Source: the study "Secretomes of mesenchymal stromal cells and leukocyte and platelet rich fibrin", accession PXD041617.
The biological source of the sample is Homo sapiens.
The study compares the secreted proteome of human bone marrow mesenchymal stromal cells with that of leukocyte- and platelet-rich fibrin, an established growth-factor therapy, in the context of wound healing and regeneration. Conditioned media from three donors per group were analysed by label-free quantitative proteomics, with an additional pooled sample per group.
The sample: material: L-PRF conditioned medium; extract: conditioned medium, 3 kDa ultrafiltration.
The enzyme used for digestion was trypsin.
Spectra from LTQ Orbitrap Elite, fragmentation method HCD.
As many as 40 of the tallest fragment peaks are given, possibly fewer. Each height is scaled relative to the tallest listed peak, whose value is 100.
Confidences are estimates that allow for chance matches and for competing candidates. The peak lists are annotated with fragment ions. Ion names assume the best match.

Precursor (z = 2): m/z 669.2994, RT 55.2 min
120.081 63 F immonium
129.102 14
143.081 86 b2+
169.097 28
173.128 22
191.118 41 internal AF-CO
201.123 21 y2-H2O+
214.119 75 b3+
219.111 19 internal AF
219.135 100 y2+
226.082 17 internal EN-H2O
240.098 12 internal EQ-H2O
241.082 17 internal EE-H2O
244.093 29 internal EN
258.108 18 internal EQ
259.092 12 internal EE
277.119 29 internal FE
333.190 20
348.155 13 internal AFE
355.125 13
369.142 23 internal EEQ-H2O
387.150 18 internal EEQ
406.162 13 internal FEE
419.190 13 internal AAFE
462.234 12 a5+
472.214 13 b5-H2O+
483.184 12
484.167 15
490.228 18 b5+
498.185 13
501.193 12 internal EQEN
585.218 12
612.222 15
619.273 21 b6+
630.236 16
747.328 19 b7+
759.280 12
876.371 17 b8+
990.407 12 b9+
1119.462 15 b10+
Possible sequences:
  AAAFEEQENETV	high, 99%
Modified residues: none | Chemical formula: C56H84N14O24 | Precursor mass error: +4.5 ppm | Cleavages seen: 8 of 11 | From protein: Talin-1 (TLN1, Q9Y490) | Residues: 2477-2488 | Precursor neutral mass: 1336.584 Da | Specificity: one end was not made by the enzyme